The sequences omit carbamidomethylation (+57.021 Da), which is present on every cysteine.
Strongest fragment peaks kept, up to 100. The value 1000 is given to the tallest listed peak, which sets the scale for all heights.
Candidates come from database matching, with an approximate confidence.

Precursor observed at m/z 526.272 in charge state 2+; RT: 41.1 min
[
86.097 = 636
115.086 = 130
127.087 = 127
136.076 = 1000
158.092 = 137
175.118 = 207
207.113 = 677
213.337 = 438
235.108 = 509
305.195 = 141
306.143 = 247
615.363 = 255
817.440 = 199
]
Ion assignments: 175.118 = y1 +R | 615.363 = y6 | 817.440 = y8 +AM | 235.108 = b2 +YA | 306.143 = b3 +A | 158.092 = y1-17 | 207.113 = a2 | 86.097 = immonium L/I | 136.076 = immonium Y
Best hit: YAAMGLAQAR [fairly confident]
Matched intensity: 82% | Cleavages seen: 4 of 9 | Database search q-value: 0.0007

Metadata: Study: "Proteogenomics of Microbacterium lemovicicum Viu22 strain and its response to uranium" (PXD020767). The sample material stems from Microbacterium sp. LEw-1055. Shotgun proteomics of the bacterium Microbacterium lemovicicum Viu22 exposed to 10 µM uranyl nitrate versus an untreated control, sampled at 30 min, 4 h and 24 h. Proteins were identified against a database derived from the strain's complete genome. The sample: strain: Viu22. Proteolysis was carried out with trypsin. Spectra were acquired on Q Exactive HF.